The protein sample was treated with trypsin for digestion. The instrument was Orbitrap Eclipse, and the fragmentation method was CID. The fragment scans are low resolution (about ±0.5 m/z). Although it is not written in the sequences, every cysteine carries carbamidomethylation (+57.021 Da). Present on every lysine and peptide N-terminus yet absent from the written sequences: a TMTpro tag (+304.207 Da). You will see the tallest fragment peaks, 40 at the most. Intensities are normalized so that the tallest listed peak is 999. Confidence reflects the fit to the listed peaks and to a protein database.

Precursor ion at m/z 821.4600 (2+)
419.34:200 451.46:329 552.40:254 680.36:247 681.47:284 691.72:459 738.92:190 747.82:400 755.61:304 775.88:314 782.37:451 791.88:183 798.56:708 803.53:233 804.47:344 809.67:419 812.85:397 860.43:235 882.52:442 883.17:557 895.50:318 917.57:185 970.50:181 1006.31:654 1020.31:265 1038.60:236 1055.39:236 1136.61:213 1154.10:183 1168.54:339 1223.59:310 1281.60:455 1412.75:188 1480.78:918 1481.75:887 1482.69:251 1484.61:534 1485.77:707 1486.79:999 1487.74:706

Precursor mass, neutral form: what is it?
The m/z less the proton mass (1.00728), all multiplied by 2, is 1640.905 Da.

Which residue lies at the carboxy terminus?
Arginine, i.e. R.

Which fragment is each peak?
860.43 y6, 1136.61 y8 +YL, 1223.59 y9 +S, 419.34 b1 +N, 782.37 b4 +SYL, 895.50 b5 +L, 1055.39 b6 +C, 1168.54 b7 +L, 1281.60 b8 +L, 1038.60 b6-NH3, 812.85 precursor-H2O++

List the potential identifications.
NSYLLCLLWR - very high, 99%

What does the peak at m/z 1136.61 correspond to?
m/z: 1136.61 | Ion: y8 | Description: the last 8 residues (YLLCLLWR), charge 1+

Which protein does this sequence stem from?
Retinol dehydrogenase 12 (Rdh12, Q8BYK4), residues 240 to 249.